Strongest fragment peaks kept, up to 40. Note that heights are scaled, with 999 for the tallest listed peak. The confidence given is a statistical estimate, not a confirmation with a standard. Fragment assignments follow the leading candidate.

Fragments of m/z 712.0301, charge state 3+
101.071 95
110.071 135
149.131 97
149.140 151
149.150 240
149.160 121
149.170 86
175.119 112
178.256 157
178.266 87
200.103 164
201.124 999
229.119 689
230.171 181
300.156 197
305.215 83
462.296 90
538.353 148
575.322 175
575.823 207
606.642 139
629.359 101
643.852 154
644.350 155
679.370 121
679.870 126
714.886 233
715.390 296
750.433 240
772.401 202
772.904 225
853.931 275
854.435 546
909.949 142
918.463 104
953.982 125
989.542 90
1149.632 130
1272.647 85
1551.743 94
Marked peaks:
175.119	y1 +R
1149.632	y6
575.322	y6^2
643.852	y7^2 +H
679.370	y8^2 +A
714.886	y9^2 +A
772.401	y10^2 +D
853.931	y11^2 +Y
229.119	b2 +DL
300.156	b3 +A
201.124	a2
200.103	int. AQ
101.071	imm(Q)
110.071	imm(H)
305.215	tag ion
575.823	y6^2+i
644.350	y7^2+i
679.870	y8^2+i
715.390	y9^2+i
772.904	y10^2+i
854.435	y11^2+i
Suggested sequence: DLAQYDAAHHEEFK[TMTpro]R
Estimated confidence: 0.99
Lower-ranked matches: none found
Formula: C88[13C]7H141N25[15N]2O29; Monoisotopic mass: 2133.0564 Da; Mass error: +5.6 ppm; Backbone bonds with an ion: 9 of 14; Source protein: Nucleobindin-1 (Nucb1, Q02819); Location: 163-177; Protein's organism: Mus musculus; Order not fixed by the main ion series: D1-L2, H10-K14

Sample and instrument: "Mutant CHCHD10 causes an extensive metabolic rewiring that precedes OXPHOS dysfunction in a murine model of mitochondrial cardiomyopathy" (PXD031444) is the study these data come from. Sample species: Mus musculus. Sample conditions: material: heart. The digesting enzyme was trypsin. Run on Orbitrap Fusion Lumos, fragmented with HCD.